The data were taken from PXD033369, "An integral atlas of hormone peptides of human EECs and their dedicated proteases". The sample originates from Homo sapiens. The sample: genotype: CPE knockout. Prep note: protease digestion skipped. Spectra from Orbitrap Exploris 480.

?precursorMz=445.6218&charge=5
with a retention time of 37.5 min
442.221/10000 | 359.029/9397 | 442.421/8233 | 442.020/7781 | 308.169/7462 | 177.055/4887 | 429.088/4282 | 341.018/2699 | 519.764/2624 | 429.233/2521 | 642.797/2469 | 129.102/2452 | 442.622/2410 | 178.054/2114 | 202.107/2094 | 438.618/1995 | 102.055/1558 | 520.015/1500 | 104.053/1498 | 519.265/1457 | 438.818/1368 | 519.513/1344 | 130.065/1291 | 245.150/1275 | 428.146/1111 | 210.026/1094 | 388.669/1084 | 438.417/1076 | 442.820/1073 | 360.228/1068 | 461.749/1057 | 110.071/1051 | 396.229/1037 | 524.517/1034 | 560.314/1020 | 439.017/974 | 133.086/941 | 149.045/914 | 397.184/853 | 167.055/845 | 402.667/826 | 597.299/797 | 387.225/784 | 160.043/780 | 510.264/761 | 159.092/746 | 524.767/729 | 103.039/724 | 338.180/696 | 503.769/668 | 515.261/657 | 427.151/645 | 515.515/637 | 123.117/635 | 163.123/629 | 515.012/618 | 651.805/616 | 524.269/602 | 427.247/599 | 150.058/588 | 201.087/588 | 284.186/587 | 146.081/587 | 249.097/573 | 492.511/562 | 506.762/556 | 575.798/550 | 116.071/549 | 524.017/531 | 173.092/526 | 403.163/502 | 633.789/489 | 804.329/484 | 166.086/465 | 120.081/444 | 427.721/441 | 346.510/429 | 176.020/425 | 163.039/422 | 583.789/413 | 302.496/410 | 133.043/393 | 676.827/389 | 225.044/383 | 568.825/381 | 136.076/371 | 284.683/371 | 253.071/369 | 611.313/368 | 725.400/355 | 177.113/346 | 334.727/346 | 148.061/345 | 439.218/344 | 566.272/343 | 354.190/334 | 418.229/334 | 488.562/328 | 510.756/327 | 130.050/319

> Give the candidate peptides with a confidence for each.
EERLSKEWEDSKRWSKM 99%

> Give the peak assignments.
102.055 [a1]; 104.053 [M immonium]; 150.058 [y1]; 159.092 [W immonium]; 308.169 [y7(3+)]; 346.510 [y8(3+)]; 354.190 [y5(2+)]; 397.184 [b3-H2O]; 418.229 [y6(2+)]; 427.721 [b7-H2O(2+)]; 442.020 [parent-H2O(5+)]; 442.221 [parent-NH3(5+)]; 442.421 [parent-NH3(5+) isotope]; 442.622 [parent-NH3(5+) 2nd isotope]; 442.820 [parent-NH3(5+) 3rd isotope]; 461.749 [y7(2+)]; 510.264 [b4-H2O]; 510.756 [y8-NH3(2+)]; 519.265 [y8(2+)]; 566.272 [y13(3+)]; 583.789 [y9(2+)]; 597.299 [b5-H2O]; 642.797 [b10-H2O(2+)]; 651.805 [b10(2+)]; 676.827 [y10(2+)]; 725.400 [b6-H2O]

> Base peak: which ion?
The signal at m/z 442.221 corresponds to parent-NH3(5+), namely the whole peptide after loss of ammonia.

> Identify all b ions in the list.
b10.

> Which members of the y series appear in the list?
y1, y5, y6, y7, y8, y9, y10 and y13.